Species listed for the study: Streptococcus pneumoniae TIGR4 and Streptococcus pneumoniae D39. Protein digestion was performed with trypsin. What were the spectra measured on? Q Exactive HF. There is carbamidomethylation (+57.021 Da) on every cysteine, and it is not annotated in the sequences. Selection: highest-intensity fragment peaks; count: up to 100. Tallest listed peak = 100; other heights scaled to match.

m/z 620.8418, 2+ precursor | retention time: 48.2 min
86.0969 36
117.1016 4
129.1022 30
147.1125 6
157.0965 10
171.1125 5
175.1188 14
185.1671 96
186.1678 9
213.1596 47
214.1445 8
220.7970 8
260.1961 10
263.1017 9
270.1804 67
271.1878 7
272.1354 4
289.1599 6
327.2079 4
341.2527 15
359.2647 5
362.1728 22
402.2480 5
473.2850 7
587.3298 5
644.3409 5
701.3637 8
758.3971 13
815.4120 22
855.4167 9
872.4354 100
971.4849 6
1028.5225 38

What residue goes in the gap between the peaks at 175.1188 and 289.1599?
That is a gap of 114.0411, so it matches asparagine (N) (residue mass 114.0429).

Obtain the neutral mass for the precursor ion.
1239.669 Da, obtained as 2 × (m/z − 1.00728).

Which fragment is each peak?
{"86.0969": "L/I immonium", "129.1022": "internal-GV-CO", "157.0965": "internal-GV", "171.1125": "internal-IG", "175.1188": "y1", "185.1671": "a2", "213.1596": "b2", "270.1804": "b3", "272.1354": "y2-NH3", "289.1599": "y2", "402.2480": "y3", "473.2850": "y4", "587.3298": "y5", "644.3409": "y6", "701.3637": "y7", "758.3971": "y8", "815.4120": "y9", "855.4167": "y10-NH3", "872.4354": "y10", "971.4849": "y11", "1028.5225": "y12"}

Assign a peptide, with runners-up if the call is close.
VIGVGGGGGNAINR
Posterior probability: 99%

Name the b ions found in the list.
b2 and b3.

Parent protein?
Cell division protein FtsZ (ftsZ, A0A0H2ZNE0, Streptococcus pneumoniae), residues 17 to 30.